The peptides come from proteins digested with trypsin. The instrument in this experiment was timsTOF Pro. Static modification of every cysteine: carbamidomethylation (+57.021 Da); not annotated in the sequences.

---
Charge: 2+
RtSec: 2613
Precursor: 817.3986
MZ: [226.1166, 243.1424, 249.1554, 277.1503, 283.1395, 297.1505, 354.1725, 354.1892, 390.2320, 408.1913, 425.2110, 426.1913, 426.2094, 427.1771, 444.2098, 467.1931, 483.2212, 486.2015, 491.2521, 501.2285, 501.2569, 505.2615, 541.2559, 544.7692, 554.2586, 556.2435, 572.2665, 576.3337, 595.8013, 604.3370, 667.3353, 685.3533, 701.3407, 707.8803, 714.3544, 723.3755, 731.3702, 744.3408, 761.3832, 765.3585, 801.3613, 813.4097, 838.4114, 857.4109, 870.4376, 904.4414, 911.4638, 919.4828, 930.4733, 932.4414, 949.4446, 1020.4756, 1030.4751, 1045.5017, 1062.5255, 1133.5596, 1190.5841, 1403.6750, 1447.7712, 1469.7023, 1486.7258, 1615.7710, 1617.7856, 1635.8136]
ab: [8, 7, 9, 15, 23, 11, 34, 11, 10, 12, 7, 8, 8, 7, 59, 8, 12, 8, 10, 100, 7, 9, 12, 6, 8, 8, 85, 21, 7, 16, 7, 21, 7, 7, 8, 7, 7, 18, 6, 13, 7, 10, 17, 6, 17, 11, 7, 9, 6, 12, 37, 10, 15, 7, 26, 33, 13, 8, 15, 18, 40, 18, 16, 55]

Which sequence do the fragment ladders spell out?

The precursor, m/z 817.3986 with charge state 2+, has neutral mass 1632.783 Da.

y ladder (C-terminus first), start = water + proton (19.018):
y 444.2098: +425.1920 = an unassigned stretch
y 501.2285: +57.0187 = G
y 572.2665: +71.0380 = A
y 685.3533: +113.0868 = L/I
y 813.4097: +128.0564 = Q
y 870.4376: +57.0279 = G
y 1030.4751: +160.0375 = C(+57.02)
Subtracting the last y ion from MH+: 603.31 = an unassigned stretch

For the b series, read from the N-terminus and start from a proton (1.007):
b2 277.1503: +276.1430 = a gap consistent with L/I + Y
b3 390.2320: +113.0817 = L/I
b4 505.2615: +115.0295 = D
b5 604.3370: +99.0755 = V
b 949.4446: +345.1076 = an unassigned stretch
b 1062.5255: +113.0809 = L/I
b 1133.5596: +71.0341 = A
b 1190.5841: +57.0245 = G
b 1486.7258: +296.1417 = an unassigned stretch
Remainder from the last b ion to MH+ minus water: 129.05 = E

Result: (276.1430 Da)LDVCGQLAG(296.1417 Da)E, incomplete where a mass is shown. Read L as L or I.

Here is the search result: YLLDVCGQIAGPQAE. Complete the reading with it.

- YL: calculated 276.147, observed 276.1430
- PQA: calculated 296.148, observed 296.1417
Whole peptide: calculated 1632.782 Da, measured 1632.783.

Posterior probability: 99%
Fragment assignments: 226.1166 -> internal PQ | 249.1554 -> a2+ | 277.1503 -> b2+ | 283.1395 -> internal GPQ | 390.2320 -> b3+ | 426.1913 -> y4-H2O+ | 427.1771 -> y4-NH3+ | 444.2098 -> y4+ | 483.2212 -> y5-H2O+ | 501.2285 -> y5+ | 505.2615 -> b4+ | 554.2586 -> y6-H2O+ | 572.2665 -> y6+ | 576.3337 -> a5+ | 604.3370 -> b5+ | 667.3353 -> y7-H2O+ | 685.3533 -> y7+ | 813.4097 -> y8+ | 870.4376 -> y9+ | 949.4446 -> b8+ | 1030.4751 -> y10+ | 1045.5017 -> b9-NH3+ | 1062.5255 -> b9+ | 1133.5596 -> b10+ | 1190.5841 -> b11+ | 1469.7023 -> b14-NH3+ | 1486.7258 -> b14+